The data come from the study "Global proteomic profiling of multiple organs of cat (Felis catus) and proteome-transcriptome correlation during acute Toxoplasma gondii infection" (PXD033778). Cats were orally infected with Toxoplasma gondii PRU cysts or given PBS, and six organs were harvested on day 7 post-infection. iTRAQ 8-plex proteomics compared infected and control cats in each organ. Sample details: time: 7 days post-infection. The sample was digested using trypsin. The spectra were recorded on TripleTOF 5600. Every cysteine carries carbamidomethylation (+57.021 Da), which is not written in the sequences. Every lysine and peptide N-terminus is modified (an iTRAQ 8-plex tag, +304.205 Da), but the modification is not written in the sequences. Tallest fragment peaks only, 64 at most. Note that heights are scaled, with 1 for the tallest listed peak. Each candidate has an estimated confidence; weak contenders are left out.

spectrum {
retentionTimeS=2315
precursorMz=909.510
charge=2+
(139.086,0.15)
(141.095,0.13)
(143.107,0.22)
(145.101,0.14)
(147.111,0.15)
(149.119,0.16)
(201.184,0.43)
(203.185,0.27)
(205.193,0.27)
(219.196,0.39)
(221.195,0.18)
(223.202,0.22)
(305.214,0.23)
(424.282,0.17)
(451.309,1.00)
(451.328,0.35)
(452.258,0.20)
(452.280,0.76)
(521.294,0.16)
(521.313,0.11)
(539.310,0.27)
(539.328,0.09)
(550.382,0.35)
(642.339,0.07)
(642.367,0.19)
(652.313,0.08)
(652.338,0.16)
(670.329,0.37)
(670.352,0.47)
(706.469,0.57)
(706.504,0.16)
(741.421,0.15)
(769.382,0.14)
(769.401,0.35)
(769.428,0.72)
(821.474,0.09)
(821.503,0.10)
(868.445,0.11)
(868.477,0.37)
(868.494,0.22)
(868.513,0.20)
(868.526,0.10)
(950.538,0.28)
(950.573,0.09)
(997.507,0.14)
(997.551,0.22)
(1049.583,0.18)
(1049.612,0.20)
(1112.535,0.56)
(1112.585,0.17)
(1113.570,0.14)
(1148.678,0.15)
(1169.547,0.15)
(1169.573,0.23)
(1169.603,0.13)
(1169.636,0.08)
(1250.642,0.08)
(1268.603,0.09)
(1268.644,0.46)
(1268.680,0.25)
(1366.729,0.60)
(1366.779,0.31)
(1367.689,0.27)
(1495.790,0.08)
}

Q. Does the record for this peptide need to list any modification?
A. No, nothing to report.

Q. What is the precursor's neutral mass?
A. 1817.005 Da; that is (m/z − 1.00728) times 2.

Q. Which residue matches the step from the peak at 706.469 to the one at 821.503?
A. The residue mass of aspartate (D) is 115.027, which matches the gap of 115.034.

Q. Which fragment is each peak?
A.
y2	550.38
y4	706.47
y5	821.50
y6	950.54
y7	1049.61
y8	1148.68
y10	1366.78
b1	452.28
b2	539.31
b3	670.35
b4	769.43
b5	868.49
b6	997.55
b8	1169.57
b9	1268.64
b2-H2O	521.29
b3-H2O	652.34
b9-H2O	1250.64
a1	424.28
a3	642.37
a4	741.42
intact tag	305.21

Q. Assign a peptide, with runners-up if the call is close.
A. FSMVVEDGVVK
Certainty: 99%

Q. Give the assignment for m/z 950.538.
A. You are looking at y6 at m/z 950.538, which corresponds to the last 6 residues (EDGVVK), charge 1+.

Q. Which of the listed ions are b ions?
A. b1, b2, b3, b4, b5, b6, b8 and b9.